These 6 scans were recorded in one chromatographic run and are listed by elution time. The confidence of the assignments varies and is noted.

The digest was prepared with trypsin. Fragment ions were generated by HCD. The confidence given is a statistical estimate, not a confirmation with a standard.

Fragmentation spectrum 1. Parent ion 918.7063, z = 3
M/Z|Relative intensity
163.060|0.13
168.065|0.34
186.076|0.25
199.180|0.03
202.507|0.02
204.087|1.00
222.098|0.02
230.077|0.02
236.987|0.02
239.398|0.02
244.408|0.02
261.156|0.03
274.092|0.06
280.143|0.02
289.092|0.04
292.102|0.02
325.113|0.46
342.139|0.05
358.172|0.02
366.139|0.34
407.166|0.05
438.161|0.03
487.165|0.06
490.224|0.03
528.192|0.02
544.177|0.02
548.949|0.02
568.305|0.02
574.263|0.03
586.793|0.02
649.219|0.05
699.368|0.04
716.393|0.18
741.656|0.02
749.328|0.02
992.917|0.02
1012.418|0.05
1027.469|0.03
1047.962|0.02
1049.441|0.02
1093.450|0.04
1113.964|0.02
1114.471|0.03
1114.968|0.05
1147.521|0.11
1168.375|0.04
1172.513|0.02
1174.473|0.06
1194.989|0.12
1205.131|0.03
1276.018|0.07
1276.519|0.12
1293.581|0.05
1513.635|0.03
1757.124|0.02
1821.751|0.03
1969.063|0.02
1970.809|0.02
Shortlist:
* M(ox)TTGYC(cam)IDC(cam)DFEENHLC(cam)GFVNR (confidence 60%)
Peak assignments: b4 (407.17), y18²⁺ (1174.47)

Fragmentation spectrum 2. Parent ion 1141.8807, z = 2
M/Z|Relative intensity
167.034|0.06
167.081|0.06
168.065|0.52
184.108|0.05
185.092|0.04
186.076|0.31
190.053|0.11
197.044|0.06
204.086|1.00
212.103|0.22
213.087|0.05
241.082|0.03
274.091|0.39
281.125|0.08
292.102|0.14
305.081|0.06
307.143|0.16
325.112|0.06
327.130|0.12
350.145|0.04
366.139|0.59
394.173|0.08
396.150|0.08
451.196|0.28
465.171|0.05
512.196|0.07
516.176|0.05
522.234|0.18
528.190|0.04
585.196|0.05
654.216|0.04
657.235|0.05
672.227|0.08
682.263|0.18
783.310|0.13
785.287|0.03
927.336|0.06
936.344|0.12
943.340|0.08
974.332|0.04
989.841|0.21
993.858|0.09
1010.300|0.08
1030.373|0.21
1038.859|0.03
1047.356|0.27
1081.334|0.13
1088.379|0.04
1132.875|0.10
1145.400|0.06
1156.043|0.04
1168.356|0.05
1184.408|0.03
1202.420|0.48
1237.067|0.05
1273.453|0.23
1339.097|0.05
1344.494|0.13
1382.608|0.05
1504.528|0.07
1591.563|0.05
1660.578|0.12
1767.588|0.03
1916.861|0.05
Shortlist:
* (ac)-M(ox)DPNC(cam)SC(cam)ATDGSC(cam)SC(cam)AGSC(cam)K (confidence 90%)
Peak assignments: b1 (190.05), b2-CH4SO (241.08), b2 (305.08), y2 (307.14), internal DPN (327.13), y3 (394.17), y4 (451.20), b4 (516.18), y5 (522.23), y10-H2O²⁺ (528.19), y6 (682.26), y18²⁺ (989.84), y19²⁺ (1047.36), precursor-H2O²⁺ (1132.88), y16 (1767.59)

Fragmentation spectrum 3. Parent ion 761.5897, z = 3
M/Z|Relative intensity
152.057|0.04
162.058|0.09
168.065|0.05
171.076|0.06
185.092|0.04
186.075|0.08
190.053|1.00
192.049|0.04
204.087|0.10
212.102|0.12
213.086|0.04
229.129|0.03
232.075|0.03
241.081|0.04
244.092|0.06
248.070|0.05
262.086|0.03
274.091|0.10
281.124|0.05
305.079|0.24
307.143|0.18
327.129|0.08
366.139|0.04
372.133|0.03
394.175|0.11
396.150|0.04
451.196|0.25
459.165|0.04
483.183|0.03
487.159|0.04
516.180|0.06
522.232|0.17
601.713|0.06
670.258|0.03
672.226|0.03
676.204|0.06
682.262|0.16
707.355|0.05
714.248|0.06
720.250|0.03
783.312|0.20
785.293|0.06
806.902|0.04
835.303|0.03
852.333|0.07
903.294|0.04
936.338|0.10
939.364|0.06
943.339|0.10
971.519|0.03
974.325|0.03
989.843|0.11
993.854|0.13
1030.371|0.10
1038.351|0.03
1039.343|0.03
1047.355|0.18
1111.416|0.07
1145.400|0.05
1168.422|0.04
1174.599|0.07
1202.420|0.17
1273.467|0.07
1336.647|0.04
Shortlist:
* (ac)-M(ox)DPNC(cam)SC(cam)ATDGSC(cam)SC(cam)AGSC(cam)K (confidence 90%)
Peak assignments: a1 (162.06), internal DP-CO (185.09), b1 (190.05), internal PN (212.10), internal DP (213.09), internal C(cam)A (232.08), b2-CH4SO (241.08), internal C(cam)S (248.07), b2 (305.08), y2 (307.14), internal DPN (327.13), internal PNC(cam) (372.13), y3 (394.18), y4 (451.20), internal PNC(cam)S (459.17), internal DPNC(cam) (487.16), b4 (516.18), y5 (522.23), b5 (676.20), y6 (682.26), y18²⁺ (989.84), y19-H2O²⁺ (1038.35), y19²⁺ (1047.36)

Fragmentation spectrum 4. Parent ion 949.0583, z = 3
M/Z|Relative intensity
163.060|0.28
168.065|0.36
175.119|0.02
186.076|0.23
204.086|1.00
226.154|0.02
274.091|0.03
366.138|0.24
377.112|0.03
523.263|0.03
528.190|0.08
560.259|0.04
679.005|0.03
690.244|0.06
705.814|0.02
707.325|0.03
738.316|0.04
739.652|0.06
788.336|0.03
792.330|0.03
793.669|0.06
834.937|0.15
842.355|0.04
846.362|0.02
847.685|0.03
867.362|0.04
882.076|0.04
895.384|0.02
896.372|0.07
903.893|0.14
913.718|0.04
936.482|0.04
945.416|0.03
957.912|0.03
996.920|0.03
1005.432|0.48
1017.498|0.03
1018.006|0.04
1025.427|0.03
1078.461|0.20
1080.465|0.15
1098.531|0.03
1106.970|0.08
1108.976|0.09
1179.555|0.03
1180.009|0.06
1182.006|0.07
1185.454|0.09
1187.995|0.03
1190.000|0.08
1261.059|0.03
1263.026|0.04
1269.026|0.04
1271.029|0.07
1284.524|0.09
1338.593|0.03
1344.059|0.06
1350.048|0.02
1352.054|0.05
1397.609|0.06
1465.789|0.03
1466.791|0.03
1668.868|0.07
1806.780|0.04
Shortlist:
* DFSPQDSFDDDELDAAVADPDEFER (confidence 60%)
Peak assignments: y1 (175.12), y16-NH3²⁺ (895.38), y16²⁺ (903.89), y19²⁺ (1078.46), y16 (1806.78)

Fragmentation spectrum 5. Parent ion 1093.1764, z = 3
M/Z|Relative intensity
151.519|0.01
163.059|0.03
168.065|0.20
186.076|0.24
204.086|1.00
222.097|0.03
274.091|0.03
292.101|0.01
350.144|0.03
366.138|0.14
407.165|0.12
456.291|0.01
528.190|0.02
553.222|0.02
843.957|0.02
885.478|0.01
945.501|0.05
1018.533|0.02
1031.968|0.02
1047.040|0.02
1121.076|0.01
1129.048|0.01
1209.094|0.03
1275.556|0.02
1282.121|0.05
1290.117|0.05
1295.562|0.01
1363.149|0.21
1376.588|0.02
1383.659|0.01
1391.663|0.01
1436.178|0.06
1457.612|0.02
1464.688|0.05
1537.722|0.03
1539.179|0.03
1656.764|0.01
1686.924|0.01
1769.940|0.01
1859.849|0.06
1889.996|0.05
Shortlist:
* HDPGAPAC(cam)PSRGC(cam)AAAALWATTYGTAGLPPEPG (confidence 60%)
Peak assignments: b4²⁺ (204.09), b3 (350.14), b4 (407.17), y29²⁺ (1436.18), y30²⁺ (1464.69)

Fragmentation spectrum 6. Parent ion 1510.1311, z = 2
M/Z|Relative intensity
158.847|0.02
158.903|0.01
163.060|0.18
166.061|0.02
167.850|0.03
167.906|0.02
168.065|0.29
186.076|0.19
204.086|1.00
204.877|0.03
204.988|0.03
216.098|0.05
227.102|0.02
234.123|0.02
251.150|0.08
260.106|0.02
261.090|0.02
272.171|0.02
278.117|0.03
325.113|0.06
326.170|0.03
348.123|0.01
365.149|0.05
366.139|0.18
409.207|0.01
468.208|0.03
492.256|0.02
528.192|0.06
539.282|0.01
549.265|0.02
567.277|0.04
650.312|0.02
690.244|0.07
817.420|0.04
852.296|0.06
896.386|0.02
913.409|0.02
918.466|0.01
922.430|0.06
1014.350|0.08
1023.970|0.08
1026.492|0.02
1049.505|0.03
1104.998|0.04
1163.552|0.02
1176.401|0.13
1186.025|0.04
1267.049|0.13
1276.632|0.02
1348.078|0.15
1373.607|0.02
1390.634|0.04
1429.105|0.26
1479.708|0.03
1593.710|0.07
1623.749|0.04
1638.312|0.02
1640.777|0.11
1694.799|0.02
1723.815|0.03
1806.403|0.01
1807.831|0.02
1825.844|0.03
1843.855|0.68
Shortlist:
* (pyro)-QSVVEC(cam)IEVHDSEDEC(cam)SDETYGVPPR (confidence 60%)
Peak assignments: y2 (272.17), y8 (918.47)